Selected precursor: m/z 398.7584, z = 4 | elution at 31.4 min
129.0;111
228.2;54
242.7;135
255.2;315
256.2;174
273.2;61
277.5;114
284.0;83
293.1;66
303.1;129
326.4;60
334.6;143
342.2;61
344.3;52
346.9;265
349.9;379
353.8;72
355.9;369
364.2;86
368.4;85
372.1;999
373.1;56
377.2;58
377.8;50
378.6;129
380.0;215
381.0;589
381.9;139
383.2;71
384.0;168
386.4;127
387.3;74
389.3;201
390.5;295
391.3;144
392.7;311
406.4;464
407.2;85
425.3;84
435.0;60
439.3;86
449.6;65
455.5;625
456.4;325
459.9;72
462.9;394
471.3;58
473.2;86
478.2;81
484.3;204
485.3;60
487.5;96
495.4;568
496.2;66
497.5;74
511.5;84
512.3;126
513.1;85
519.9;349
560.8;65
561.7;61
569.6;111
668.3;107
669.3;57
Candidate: (cam)-RLQVNILVKPARK 85%
PTMs: carbamidomethylation on the N-terminus
Monoisotopic mass: 1591.0046 Da
Mass error: -0.1 ppm
Matched intensity: 22%
Neutral mass: 1591.004 Da
Ions assigned:
y1-H2O: 129.0
y2: 303.1
b5++: 334.6
y6++: 349.9
y7++: 406.4
y8++: 462.9
y4: 471.3
b8++: 497.5
y9++: 519.9
y10++: 569.6
b5: 668.3
b5 13C: 669.3

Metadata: Cleavage enzyme: trypsin. Ion dissociation was performed by CID. Fragment masses are of low resolution, good to about 0.5 m/z.